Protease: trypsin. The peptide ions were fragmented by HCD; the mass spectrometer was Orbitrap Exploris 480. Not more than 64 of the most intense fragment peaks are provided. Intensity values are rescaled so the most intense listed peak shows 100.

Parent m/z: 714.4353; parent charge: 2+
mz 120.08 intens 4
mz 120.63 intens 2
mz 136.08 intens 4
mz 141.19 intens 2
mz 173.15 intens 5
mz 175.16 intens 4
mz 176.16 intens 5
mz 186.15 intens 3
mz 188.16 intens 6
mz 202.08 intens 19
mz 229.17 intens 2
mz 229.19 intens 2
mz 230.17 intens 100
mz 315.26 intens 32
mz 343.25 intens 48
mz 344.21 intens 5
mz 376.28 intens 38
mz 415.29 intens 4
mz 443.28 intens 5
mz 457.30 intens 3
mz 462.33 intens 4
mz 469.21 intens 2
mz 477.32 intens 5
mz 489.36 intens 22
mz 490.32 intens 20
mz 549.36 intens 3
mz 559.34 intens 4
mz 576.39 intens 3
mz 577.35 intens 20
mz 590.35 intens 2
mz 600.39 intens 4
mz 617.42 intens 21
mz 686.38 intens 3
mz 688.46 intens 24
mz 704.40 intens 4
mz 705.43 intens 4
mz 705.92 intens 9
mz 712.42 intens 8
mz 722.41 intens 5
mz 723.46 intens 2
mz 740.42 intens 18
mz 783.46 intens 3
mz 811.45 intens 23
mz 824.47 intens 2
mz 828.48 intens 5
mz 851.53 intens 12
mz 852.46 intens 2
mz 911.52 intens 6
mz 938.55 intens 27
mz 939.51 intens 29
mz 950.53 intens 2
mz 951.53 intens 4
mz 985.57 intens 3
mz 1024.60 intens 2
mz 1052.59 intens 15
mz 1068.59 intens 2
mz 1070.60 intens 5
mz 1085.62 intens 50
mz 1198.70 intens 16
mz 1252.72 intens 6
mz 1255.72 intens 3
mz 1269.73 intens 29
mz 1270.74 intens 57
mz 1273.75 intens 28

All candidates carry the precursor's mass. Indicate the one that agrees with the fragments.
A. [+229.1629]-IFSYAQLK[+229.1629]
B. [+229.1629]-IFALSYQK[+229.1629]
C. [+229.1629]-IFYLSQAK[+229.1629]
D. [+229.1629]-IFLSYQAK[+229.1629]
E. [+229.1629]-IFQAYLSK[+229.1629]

Candidate A.

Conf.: 0.99
Peak labels:
120.08: F immonium
136.08: Y immonium
230.17: tag ion
315.26: a1
343.25: b1
376.28: y1
462.33: a2
469.21: internal FSYA
489.36: y2
490.32: b2
549.36: a3
559.34: b3-H2O
577.35: b3
600.39: y3-NH3
617.42: y3
688.46: y4
705.43: precursor-H2O++
705.92: precursor-NH3++
712.42: a4
722.41: b4-H2O
740.42: b4
783.46: a5
811.45: b5
851.53: y5
911.52: a6
938.55: y6
939.51: b6
1024.60: a7
1052.59: b7
1068.59: y7-NH3
1085.62: y7